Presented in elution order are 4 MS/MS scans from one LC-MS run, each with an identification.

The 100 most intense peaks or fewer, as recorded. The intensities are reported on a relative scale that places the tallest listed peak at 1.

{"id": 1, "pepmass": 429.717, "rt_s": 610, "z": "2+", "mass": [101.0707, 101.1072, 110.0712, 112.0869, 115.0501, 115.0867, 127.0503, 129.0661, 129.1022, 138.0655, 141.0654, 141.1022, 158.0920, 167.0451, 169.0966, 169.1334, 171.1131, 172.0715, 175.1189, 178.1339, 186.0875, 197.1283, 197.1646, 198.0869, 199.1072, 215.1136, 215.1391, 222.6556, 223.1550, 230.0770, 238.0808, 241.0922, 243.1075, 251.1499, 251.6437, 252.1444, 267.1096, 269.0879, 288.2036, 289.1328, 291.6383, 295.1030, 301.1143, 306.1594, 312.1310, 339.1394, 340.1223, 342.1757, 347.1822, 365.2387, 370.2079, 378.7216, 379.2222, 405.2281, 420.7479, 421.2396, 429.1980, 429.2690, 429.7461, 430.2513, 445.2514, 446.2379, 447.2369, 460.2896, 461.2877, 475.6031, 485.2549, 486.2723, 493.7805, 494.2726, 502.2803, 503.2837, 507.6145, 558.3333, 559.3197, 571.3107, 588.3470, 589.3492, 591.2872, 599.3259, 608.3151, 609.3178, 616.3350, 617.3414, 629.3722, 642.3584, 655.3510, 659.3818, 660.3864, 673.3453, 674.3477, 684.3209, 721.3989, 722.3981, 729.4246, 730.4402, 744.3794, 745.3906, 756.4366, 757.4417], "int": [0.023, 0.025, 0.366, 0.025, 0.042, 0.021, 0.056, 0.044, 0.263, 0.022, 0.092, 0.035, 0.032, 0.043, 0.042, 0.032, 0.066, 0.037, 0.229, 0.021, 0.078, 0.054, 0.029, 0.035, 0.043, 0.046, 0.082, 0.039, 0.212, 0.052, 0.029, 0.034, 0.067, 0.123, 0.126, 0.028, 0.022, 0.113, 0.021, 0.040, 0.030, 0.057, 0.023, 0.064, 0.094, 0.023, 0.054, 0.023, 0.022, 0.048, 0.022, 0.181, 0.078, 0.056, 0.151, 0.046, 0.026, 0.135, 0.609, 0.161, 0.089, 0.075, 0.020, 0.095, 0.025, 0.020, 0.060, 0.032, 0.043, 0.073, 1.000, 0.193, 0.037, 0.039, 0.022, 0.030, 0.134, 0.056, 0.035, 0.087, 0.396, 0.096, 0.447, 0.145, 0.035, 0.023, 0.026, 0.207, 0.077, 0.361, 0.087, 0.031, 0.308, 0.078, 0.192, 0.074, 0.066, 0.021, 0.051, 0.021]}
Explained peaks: 175.1189 y1+; 306.1594 y2+; 405.2281 y3+; 502.2803 y4+; 251.6437 y4++; 673.3453 y6+; 744.3794 y7+; 115.0501 b2+; 186.0875 b3+; 243.1075 b4+; 289.1328 y2-NH3+; 485.2549 y4-NH3+; 339.1394 b5-H2O+; 340.1223 b5-NH3+; 158.0920 a3+; 215.1136 a4+; 112.0869 R-NH3 immonium; 252.1444 y4++ isotope; 503.2837 y4+ isotope; 674.3477 y6+ isotope
Peptide candidates:
* GGAGNPVMR (0.99)
Protein: Trypsin-like protein serine protease typically periplasmic contain C-terminal PDZ domain-like protein (Amuc_0670, B2UPX2)
Further peaks fit a co-eluting peptide: TPAQTALR/2 at m/z 429.25, with 199.1072 b2+; 288.2036 y2+; 460.2896 y4+; 588.3470 y5+; 659.3818 y6+; 756.4366 y7+

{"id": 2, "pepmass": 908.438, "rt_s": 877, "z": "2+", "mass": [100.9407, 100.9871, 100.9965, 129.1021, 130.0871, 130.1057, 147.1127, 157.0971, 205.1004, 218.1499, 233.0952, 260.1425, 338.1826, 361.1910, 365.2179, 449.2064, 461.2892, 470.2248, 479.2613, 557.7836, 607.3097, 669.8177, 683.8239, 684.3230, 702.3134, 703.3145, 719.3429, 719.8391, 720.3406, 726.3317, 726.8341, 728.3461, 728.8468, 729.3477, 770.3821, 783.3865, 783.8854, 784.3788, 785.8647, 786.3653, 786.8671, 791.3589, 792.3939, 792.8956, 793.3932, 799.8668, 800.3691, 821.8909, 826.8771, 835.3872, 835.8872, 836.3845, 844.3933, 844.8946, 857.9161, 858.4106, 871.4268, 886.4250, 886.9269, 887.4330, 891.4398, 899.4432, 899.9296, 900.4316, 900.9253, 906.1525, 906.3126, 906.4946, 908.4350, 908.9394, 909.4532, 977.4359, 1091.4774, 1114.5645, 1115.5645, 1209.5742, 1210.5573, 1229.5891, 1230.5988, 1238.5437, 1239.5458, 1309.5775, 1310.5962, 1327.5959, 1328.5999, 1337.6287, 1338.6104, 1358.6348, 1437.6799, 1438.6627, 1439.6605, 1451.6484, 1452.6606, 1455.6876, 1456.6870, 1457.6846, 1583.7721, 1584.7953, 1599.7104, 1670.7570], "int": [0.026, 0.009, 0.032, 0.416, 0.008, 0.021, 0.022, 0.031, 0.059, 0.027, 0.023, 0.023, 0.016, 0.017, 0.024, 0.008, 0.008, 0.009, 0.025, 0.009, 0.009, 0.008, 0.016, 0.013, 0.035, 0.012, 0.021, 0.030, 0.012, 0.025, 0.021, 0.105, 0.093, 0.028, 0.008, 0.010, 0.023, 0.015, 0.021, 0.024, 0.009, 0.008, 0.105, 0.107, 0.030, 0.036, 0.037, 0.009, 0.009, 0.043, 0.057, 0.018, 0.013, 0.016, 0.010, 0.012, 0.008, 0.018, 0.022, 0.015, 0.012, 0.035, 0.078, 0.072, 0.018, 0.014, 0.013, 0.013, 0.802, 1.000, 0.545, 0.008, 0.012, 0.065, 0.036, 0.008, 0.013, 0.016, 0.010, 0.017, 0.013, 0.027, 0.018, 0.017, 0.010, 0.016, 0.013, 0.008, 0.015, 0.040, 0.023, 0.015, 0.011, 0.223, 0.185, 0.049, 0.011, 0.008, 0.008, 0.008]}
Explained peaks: 147.1127 y1+; 218.1499 y2+; 365.2179 y3+; 479.2613 y4+; 770.3821 y6+; 871.4268 y7+; 1114.5645 y9+; 557.7836 y9++; 1229.5891 y10+; 1358.6348 y11+; 1455.6876 y12+; 728.3461 y12++; 1583.7721 y13+; 792.3939 y13++; 857.9161 y14++; 233.0952 b2+; 361.1910 b3+; 702.3134 b6+; 1337.6287 b11+; 1451.6484 b12+; 726.3317 b12++; 799.8668 b13++; 835.3872 b14++; 129.1021 y1-H2O+; 130.0871 y1-NH3+; 1437.6799 y12-H2O+; 1438.6627 y12-NH3+; 719.3429 y12-H2O++; 719.8391 y12-NH3++; 783.3865 y13-H2O++; 783.8854 y13-NH3++; 791.3589 b13-NH3++; 826.8771 b14-NH3++; 205.1004 a2+; 899.4432 prec-H2O++; 899.9296 prec-NH3++; 908.4350 prec++; 260.1425 int. MK; 470.2248 int. KPED; 130.1057 y1-H2O+ isotope; 703.3145 b6+ isotope; 720.3406 y12-NH3++ isotope; 726.8341 b12++ isotope; 728.8468 y12++ isotope; 729.3477 y12++ 2nd isotope; 792.8956 y13++ isotope; 793.3932 y13++ 2nd isotope; 800.3691 b13++ isotope; 835.8872 b14++ isotope; 836.3845 b14++ 2nd isotope; 858.4106 y14++ isotope; 900.4316 prec-NH3++ isotope; 900.9253 prec-NH3++ 2nd isotope; 908.9394 prec++ isotope; 1115.5645 y9+ isotope; 1230.5988 y10+ isotope; 1439.6605 y12-NH3+ isotope; 1452.6606 b12+ isotope; 1456.6870 y12+ isotope; 1457.6846 y12+ 2nd isotope
Peptide candidates:
* TMKPEDSRTYQNFAK (0.99)
Protein: Pyruvate, phosphate dikinase (Amuc_1974, B2UNS1)

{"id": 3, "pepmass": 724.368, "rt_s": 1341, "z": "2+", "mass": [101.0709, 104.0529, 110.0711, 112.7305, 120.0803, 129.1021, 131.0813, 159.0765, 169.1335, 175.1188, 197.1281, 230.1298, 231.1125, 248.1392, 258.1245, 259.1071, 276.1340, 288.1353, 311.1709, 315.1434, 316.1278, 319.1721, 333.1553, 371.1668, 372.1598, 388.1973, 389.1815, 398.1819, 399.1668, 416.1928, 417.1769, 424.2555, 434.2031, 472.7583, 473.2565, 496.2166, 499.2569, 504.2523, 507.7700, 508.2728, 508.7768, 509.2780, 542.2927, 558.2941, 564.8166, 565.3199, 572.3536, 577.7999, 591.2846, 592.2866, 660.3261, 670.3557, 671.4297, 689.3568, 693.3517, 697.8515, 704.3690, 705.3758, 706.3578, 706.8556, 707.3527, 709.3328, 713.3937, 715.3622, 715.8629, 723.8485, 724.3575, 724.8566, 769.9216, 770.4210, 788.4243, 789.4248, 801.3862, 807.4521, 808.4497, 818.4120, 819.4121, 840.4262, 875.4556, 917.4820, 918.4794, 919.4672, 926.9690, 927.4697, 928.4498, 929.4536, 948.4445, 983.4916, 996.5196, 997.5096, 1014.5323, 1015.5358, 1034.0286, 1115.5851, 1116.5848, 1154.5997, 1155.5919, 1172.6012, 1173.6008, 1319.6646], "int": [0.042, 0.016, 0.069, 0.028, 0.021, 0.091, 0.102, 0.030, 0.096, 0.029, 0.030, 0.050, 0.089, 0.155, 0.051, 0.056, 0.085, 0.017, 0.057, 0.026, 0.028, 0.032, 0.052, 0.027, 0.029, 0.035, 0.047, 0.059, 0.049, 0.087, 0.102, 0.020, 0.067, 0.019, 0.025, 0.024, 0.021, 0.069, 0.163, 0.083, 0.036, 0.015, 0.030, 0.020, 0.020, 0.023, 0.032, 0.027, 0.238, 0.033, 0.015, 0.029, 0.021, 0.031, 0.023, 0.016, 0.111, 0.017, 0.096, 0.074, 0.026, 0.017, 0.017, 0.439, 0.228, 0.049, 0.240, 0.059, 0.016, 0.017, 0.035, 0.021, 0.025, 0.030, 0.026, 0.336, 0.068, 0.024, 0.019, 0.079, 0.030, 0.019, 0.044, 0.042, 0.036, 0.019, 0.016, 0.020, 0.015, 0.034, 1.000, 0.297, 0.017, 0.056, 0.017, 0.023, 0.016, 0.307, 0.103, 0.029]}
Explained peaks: 175.1188 y1+; 319.1721 y3+; 504.2523 y5+; 591.2846 y6+; 704.3690 y7+; 818.4120 y8+; 917.4820 y9+; 1014.5323 y10+; 507.7700 y10++; 1115.5851 y11+; 558.2941 y11++; 1172.6012 y12+; 1319.6646 y13+; 276.1340 b2+; 333.1553 b3+; 434.2031 b4+; 801.3862 y8-NH3+; 996.5196 y10-H2O+; 997.5096 y10-NH3+; 499.2569 y10-NH3++; 1154.5997 y12-H2O+; 577.7999 y12-H2O++; 258.1245 b2-H2O+; 259.1071 b2-NH3+; 315.1434 b3-H2O+; 316.1278 b3-NH3+; 416.1928 b4-H2O+; 417.1769 b4-NH3+; 840.4262 b8-NH3+; 983.4916 b10-H2O+; 101.0709 a1+; 248.1392 a2+; 715.3622 prec-H2O++; 131.0813 int. GT-CO; 159.0765 int. GT; 169.1335 int. PV-CO; 197.1281 int. PV; 311.1709 int. PVN; 424.2555 int. PVNI; 120.0803 F immonium; 508.2728 y10++ isotope; 508.7768 y10++ 2nd isotope; 509.2780 y10++ 3rd isotope; 592.2866 y6+ isotope; 705.3758 y7+ isotope; 715.8629 prec-H2O++ isotope; 819.4121 y8+ isotope; 918.4794 y9+ isotope; 1015.5358 y10+ isotope; 1116.5848 y11+ isotope; 1173.6008 y12+ isotope
Peptide candidates:
* QFGTPVNISGQGSR (0.99)
Protein: ParB-like partition protein (Amuc_0133, B2ULT3)

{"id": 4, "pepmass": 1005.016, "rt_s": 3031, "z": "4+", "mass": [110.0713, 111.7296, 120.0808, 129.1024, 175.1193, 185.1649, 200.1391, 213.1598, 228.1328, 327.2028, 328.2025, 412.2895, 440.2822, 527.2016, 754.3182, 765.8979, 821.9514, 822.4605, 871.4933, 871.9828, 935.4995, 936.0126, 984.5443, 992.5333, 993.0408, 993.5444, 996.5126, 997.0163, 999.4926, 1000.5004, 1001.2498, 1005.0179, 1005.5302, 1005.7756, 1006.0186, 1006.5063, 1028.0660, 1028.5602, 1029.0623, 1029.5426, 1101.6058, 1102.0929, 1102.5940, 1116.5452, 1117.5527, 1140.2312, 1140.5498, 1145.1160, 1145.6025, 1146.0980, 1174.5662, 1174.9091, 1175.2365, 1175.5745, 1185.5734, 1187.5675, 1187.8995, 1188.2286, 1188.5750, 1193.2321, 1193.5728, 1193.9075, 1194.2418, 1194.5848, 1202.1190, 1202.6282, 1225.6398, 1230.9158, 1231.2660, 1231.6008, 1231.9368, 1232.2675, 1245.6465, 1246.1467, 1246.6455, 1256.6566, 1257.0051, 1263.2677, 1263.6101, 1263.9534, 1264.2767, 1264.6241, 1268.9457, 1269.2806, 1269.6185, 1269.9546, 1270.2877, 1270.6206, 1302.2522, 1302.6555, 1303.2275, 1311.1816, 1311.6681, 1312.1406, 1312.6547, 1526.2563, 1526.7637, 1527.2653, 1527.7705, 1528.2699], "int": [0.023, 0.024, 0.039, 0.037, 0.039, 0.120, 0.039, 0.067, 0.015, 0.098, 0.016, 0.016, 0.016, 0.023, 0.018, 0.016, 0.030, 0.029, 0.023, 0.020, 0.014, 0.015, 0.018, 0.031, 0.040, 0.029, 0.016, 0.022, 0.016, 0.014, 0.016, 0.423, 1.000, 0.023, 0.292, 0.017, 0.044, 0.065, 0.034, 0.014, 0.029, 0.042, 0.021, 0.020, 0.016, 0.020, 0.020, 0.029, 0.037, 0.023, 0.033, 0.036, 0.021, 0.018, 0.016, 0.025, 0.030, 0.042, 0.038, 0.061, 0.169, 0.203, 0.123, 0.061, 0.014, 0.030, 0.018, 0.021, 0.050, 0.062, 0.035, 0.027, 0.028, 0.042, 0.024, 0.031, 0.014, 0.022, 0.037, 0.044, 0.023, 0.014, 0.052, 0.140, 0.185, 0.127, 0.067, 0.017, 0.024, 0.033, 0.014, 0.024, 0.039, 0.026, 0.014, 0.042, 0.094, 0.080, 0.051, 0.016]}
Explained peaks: 175.1193 y1+; 821.9514 y13++; 871.4933 y14++; 935.4995 y15++; 992.5333 y16++; 1028.0660 y17++; 1101.6058 y18++; 1145.1160 y19++; 1202.1190 y20++; 1245.6465 y21++; 1311.1816 y22++; 1526.2563 y26++; 1193.2321 y32+++; 1268.9457 y34+++; 213.1598 b2+; 327.2028 b3+; 440.2822 b4+; 1302.6555 y22-NH3++; 185.1649 a2+; 412.2895 a4+; 110.0713 H immonium; 120.0808 F immonium; 822.4605 y13++ isotope; 993.0408 y16++ isotope; 993.5444 y16++ 2nd isotope; 1028.5602 y17++ isotope; 1029.0623 y17++ 2nd isotope; 1193.5728 y32+++ isotope; 1193.9075 y32+++ 2nd isotope; 1194.2418 y32+++ 3rd isotope; 1202.6282 y20++ isotope; 1246.1467 y21++ isotope; 1246.6455 y21++ 2nd isotope; 1269.2806 y34+++ isotope; 1269.6185 y34+++ 2nd isotope; 1269.9546 y34+++ 3rd isotope; 1526.7637 y26++ isotope; 1527.2653 y26++ 2nd isotope; 1527.7705 y26++ 3rd isotope
Peptide candidates:
* LVNLGCATGHPSFVMSNSFANQVLAQLELWNTRKDR (0.90)
Protein: Adenosylhomocysteinase (ahcY, B2UR10)

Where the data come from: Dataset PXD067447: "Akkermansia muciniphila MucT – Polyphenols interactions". The sample was prepared from Akkermansia muciniphila ATCC BAA-835. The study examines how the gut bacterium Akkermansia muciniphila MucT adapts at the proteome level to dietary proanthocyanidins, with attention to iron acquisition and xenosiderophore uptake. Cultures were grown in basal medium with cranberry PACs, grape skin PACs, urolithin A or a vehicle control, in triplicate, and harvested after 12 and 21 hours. Sample details: strain: MucT (ATCC BAA-835); material: cells; medium: basal medium; treatment: vehicle control; time: 21 h. Digestion was done with trypsin. The instrument was Orbitrap Exploris 480, and the fragmentation method was HCD.